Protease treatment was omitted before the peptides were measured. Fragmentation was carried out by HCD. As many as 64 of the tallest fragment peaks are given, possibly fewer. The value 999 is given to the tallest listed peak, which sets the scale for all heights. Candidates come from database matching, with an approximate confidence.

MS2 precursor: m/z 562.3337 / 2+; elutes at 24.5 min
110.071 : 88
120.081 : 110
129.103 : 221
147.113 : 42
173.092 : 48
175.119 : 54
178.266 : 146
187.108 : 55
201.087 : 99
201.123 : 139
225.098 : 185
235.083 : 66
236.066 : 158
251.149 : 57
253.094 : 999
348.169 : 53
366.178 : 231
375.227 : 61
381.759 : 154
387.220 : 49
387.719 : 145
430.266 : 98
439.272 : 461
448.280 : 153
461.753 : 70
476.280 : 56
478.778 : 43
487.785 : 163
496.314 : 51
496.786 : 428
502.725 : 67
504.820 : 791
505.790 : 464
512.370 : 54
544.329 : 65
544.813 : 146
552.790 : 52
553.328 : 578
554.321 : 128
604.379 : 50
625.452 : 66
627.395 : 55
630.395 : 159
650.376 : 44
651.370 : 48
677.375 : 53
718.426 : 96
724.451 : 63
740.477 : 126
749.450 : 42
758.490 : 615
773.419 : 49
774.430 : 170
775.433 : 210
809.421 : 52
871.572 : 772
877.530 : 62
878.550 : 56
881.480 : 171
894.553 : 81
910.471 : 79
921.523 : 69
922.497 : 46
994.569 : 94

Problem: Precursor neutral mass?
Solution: Computed: 1122.653 Da. Method: (m/z − 1.00728) × 2.

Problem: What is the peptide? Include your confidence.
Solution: DHLKRVKDL
Certainty: firm

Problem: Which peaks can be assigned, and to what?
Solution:
imm(H): 110.071
a2: 225.098
b2-H2O: 235.083
int HL: 251.149
b2: 253.094
b3-H2O: 348.169
b3: 366.178
y3: 375.227
b7-H2O 2+: 430.266
b7 2+: 439.272
b8-H2O 2+: 487.785
b8 2+: 496.786
y8 2+: 504.820
int KRVK: 512.370
precursor-H2O 2+: 553.328
y5: 630.395
b5: 650.376
y6-H2O: 740.477
b6: 749.450
y6: 758.490
y7: 871.572
b7: 877.530

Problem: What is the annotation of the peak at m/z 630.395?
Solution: m/z 630.395 is due to y5, that is, the last 5 residues (RVKDL), charge 1+.

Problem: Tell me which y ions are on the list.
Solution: y3, y5, y6, y7 and y8.